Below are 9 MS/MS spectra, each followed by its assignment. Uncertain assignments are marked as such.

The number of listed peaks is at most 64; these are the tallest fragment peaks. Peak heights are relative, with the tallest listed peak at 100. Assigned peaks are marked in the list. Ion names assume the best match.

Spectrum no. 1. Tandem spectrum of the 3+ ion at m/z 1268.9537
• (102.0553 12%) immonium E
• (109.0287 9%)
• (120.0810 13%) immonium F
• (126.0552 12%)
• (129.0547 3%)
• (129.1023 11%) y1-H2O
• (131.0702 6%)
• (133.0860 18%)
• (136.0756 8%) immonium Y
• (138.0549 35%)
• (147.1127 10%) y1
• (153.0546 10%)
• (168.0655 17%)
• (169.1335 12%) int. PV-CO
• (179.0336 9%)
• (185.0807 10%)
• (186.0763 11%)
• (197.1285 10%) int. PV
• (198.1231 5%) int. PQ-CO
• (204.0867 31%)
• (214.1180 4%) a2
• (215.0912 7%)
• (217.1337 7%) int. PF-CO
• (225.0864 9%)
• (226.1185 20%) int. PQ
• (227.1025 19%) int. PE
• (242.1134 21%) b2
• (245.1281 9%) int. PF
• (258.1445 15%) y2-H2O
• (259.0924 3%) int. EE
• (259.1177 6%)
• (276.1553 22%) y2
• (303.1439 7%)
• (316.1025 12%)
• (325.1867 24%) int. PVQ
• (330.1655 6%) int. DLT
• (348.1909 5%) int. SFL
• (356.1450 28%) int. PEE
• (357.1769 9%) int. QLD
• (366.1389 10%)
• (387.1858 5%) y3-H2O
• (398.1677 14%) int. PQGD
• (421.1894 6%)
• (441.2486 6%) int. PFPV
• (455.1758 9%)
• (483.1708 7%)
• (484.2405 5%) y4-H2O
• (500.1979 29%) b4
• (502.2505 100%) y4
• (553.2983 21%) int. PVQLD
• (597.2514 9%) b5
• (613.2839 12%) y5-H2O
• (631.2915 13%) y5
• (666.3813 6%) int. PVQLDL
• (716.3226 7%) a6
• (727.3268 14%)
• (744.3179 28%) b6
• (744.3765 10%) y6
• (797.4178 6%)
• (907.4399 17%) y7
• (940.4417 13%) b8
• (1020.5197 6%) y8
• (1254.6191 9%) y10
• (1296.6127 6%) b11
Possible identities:
- (+57.02)-SPEEPFPVQLDLTTNPQGDTLDVSFLYLEPEEK, probability 0.30
- other, probability 0.70
Neutral mass: 3803.839 Da

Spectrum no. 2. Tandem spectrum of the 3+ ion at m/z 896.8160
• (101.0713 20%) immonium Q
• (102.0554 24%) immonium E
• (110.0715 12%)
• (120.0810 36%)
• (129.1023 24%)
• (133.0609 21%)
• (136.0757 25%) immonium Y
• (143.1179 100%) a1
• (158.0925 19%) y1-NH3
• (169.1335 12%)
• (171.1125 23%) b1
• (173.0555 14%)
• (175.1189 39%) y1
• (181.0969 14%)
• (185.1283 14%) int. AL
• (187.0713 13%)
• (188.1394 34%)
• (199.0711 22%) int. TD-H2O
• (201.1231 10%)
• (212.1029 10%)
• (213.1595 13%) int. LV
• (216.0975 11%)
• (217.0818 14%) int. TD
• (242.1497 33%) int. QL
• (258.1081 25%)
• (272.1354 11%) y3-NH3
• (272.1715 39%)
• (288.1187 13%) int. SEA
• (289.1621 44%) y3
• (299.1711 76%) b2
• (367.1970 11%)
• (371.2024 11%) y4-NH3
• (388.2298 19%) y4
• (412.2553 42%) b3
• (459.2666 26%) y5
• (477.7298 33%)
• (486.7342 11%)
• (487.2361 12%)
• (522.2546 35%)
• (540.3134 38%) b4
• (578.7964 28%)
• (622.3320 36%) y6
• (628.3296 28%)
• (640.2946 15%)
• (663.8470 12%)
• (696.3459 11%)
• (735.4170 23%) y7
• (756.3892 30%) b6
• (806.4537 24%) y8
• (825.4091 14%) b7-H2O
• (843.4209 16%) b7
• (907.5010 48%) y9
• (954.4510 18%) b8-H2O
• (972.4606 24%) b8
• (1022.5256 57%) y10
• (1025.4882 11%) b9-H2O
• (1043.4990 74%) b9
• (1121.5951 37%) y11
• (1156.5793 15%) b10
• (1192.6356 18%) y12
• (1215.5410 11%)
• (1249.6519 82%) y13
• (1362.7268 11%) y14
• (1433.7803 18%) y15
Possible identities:
- (+57.02)-LQLQTDSEALVALGAVDTALYAVGGR, probability 0.85
- other, probability 0.15
Theoretical neutral mass: 2687.4130 Da | Error: +4.9 ppm | Bond coverage: 23 of 25 | Neutral mass: 2687.426 Da

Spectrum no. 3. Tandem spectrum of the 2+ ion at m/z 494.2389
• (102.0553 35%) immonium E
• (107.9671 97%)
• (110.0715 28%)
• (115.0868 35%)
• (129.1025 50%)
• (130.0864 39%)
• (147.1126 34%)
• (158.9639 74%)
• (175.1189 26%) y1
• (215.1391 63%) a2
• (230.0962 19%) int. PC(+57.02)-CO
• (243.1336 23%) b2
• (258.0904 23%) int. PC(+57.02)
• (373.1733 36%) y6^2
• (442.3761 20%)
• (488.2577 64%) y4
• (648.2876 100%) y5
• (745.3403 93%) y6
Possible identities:
- IEPC(+57.02)AQNR, probability 0.99
Theoretical neutral mass: 986.4604 Da | Error: +2.9 ppm | Bond coverage: 4 of 7 | Neutral mass: 986.463 Da

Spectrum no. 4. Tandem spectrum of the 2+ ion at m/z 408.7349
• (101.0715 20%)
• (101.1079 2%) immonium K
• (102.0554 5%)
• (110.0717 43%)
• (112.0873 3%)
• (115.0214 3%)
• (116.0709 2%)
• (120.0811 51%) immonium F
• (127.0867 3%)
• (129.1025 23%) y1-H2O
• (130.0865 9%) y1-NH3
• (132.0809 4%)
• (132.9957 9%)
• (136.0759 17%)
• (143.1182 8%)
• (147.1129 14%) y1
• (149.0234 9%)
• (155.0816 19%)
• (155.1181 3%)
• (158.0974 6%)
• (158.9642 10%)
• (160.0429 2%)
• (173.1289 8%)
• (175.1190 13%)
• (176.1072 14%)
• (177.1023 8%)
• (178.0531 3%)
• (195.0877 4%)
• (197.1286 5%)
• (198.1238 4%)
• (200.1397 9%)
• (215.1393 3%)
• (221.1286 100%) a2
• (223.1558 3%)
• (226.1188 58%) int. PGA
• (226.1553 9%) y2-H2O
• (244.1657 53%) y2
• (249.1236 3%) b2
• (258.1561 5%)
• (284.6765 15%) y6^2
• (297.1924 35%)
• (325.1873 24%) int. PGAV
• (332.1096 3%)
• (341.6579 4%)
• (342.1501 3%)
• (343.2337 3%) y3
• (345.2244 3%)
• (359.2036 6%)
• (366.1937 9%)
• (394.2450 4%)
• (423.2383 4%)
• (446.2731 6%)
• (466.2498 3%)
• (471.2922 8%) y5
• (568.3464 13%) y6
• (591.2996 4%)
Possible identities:
- TFPGAVPK, probability 0.98
Theoretical neutral mass: 815.4541 Da | Error: +1.4 ppm | Bond coverage: 5 of 7 | Neutral mass: 815.455 Da

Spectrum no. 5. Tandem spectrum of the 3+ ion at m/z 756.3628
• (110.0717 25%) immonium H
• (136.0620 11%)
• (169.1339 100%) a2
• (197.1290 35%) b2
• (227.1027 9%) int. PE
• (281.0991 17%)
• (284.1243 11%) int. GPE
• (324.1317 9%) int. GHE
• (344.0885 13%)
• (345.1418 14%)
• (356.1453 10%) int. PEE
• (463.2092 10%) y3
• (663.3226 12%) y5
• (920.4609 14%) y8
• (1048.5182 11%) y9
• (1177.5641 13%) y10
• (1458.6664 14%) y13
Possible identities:
- PVTGPEEVSGHEQGSLTVQC(+57.02)R, probability 0.90
Theoretical neutral mass: 2266.0648 Da | Error: +0.8 ppm | Bond coverage: 7 of 20 | Neutral mass: 2266.067 Da | Cleavage: one end was not made by the enzyme

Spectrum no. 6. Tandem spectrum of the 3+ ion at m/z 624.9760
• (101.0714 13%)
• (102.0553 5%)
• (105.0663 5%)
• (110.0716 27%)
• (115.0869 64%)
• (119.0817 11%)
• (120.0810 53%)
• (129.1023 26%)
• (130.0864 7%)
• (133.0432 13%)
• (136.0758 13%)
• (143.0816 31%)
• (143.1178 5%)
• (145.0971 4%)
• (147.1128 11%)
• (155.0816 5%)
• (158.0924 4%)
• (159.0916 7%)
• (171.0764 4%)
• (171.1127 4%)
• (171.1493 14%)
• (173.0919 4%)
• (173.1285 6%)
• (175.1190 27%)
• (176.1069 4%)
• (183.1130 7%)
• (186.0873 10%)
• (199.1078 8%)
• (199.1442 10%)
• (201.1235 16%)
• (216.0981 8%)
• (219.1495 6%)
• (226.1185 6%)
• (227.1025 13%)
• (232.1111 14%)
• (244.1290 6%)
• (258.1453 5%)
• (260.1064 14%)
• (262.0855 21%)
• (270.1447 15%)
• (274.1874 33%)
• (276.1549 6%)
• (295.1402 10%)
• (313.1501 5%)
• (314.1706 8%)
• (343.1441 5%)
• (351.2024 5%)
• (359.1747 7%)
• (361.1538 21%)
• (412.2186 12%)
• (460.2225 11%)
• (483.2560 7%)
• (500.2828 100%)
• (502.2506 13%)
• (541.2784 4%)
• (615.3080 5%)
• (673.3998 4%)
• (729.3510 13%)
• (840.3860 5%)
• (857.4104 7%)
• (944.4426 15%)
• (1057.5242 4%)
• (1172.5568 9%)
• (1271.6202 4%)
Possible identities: none found
Neutral mass: 1871.906 Da

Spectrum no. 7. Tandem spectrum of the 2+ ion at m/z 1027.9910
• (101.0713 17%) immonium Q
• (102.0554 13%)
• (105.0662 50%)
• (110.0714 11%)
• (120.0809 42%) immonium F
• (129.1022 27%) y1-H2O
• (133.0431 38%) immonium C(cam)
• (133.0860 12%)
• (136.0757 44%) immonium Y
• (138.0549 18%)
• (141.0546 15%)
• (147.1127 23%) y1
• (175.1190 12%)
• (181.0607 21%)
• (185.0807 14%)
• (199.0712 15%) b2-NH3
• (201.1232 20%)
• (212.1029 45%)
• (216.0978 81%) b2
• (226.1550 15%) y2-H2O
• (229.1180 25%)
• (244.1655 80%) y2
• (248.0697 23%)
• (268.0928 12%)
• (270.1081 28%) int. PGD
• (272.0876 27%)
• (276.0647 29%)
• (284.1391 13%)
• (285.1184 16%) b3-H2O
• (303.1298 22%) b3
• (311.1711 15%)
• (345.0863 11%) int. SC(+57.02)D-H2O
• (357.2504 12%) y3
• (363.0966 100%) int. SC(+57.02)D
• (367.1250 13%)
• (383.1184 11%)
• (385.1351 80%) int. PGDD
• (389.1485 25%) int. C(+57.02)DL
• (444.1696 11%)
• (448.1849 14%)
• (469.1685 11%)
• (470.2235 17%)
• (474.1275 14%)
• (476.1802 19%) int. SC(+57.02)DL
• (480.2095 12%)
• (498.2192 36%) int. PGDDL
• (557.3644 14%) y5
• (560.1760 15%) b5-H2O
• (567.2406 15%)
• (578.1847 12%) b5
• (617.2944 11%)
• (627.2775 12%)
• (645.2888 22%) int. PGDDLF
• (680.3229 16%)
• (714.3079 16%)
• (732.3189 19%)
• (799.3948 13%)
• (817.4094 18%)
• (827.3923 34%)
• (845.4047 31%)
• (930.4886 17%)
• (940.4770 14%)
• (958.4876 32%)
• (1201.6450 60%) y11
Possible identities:
- SQSC(+57.02)DLYPGDDLFSLLPK, probability 0.90
Theoretical neutral mass: 2053.9667 Da | Error: +0.4 ppm | Bond coverage: 8 of 17 | Neutral mass: 2053.967 Da | Cleavage: one end was not made by the enzyme

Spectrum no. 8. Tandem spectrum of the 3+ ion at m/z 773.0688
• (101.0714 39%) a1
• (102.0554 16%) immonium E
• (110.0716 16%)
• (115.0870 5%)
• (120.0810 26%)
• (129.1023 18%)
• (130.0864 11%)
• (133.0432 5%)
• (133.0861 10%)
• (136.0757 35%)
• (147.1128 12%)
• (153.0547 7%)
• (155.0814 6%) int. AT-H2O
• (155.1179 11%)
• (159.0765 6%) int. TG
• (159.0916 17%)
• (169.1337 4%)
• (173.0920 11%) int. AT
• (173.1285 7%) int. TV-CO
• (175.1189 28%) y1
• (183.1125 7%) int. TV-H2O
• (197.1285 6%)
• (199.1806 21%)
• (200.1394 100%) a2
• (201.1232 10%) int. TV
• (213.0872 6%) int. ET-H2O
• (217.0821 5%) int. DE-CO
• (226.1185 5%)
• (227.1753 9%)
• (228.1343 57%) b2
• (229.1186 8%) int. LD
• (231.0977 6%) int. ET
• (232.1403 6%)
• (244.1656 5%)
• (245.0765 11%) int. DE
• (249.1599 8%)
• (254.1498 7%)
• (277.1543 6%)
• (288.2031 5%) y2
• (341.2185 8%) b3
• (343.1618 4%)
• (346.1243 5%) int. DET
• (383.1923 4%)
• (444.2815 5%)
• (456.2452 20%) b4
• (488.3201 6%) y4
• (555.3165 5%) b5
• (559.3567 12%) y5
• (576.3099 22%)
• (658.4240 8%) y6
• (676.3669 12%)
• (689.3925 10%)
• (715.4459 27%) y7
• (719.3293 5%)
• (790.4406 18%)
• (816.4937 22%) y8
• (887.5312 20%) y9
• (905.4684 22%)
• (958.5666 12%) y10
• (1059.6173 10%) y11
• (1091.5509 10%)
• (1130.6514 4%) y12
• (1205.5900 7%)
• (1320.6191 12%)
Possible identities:
- (+57.02)-AVLDVDETGTEATAATGVATVIR, probability 0.70
- other, probability 0.30
Neutral mass: 2316.185 Da

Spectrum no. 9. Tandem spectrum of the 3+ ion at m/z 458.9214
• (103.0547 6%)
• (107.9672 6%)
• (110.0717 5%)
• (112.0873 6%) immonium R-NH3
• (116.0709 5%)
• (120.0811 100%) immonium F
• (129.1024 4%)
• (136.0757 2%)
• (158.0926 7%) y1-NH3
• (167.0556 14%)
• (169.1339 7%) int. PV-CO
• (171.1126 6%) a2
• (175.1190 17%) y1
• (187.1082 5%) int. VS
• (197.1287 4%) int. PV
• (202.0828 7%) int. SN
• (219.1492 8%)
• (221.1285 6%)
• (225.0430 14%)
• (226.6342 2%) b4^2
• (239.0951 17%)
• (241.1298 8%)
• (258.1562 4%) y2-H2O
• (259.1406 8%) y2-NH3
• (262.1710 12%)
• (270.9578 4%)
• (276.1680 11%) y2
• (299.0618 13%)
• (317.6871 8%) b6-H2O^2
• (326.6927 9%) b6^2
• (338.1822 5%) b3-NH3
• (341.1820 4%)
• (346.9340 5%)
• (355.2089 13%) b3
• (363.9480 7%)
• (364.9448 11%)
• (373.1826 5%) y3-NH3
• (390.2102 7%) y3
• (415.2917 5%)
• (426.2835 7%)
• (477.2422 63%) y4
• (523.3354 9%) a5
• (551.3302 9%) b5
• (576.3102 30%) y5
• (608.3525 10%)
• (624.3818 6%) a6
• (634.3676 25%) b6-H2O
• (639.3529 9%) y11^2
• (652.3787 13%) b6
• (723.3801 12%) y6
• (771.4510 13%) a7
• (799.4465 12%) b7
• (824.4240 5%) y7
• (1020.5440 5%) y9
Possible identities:
- PTRPVTFVSNTR, probability 0.99
Theoretical neutral mass: 1373.7415 Da | Error: +0.6 ppm | Bond coverage: 10 of 11 | Neutral mass: 1373.742 Da | Cleavage: one end was not made by the enzyme

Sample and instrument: The sample analysed here came from Rattus norvegicus. The study defines the protein composition of scent marks deposited by female rats and compares it with voided urine and clitoral gland extracts to identify the tissue origin of scent proteins. Samples come from Brown Norway and Wistar Han laboratory females and from wild-caught females, and were analysed by label-free quantitative proteomics. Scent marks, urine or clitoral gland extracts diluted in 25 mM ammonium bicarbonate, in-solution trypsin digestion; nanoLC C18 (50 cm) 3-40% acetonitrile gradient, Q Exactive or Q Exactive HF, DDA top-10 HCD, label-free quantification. Digestion was done with trypsin.